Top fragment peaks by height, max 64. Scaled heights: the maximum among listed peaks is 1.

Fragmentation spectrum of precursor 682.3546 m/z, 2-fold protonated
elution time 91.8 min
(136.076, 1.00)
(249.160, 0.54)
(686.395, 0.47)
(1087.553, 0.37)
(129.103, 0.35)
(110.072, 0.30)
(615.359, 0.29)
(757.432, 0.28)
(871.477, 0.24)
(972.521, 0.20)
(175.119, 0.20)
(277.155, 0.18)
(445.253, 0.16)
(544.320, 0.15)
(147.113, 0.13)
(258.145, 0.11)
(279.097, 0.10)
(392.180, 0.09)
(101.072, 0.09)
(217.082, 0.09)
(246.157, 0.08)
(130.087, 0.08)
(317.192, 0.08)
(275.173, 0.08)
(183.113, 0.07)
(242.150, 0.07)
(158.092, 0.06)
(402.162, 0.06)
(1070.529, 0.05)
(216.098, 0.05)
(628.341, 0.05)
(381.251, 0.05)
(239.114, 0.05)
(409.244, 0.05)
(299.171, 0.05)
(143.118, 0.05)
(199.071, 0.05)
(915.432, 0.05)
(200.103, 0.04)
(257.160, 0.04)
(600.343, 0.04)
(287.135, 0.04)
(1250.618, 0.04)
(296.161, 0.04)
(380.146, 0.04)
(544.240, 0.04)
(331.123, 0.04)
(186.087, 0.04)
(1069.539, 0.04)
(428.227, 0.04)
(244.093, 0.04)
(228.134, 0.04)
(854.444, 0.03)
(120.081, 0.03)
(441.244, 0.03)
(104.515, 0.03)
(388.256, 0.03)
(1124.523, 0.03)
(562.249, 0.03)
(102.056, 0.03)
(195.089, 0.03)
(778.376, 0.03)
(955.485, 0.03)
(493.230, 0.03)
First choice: LYDTNAAAVQAAR
Est. probability: 99%
Other contenders: none
Formula: C58H94N18O20
Calculated mass: 1362.6892 Da
Mass error: +4.0 ppm
Backbone bonds with an ion: 12 of 12
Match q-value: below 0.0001
Organism: Bordetella bronchiseptica
Order not shown by the fragments: none
Fragment ions:
* 136.076 = Y immonium
* 249.160 = a2
* 686.395 = y7
* 1087.553 = y11
* 615.359 = y6
* 757.432 = y8
* 871.477 = y9
* 972.521 = y10
* 175.119 = y1
* 277.155 = b2
* 445.253 = y4
* 544.320 = y5
* 279.097 = int. YD
* 392.180 = b3
* 101.072 = Q immonium
* 217.082 = int. DT
* 246.157 = y2
* 317.192 = y3
* 242.150 = int. AAV
* 158.092 = y1-17
* 402.162 = int. DTNA
* 1070.529 = y11-17
* 216.098 = int. TN
* 299.171 = int. AVQ
* 199.071 = int. DT-18
* 200.103 = int. QA
* 287.135 = int. TNA
* 1250.618 = y12
* 380.146 = int. YDT
* 331.123 = int. DTN
* 186.087 = int. NA
* 1069.539 = y11-18
* 428.227 = y4-17
* 228.134 = int. VQ
* 854.444 = y9-17
* 493.230 = b4

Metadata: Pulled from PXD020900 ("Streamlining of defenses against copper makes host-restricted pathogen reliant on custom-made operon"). The sample is from Bordetella bronchiseptica. French press lysis; ultracentrifugation into soluble and insoluble fractions; short SDS-PAGE stacking, one gel slice per sample, in-gel trypsin digestion; nanoLC C18 500 mm, 170 min gradient; Q Exactive HCD top-15 DDA. Conditions of this sample: material: cells; medium: Stainer-Scholte medium. Digestion of the proteins employed trypsin. MS instrument: Q Exactive.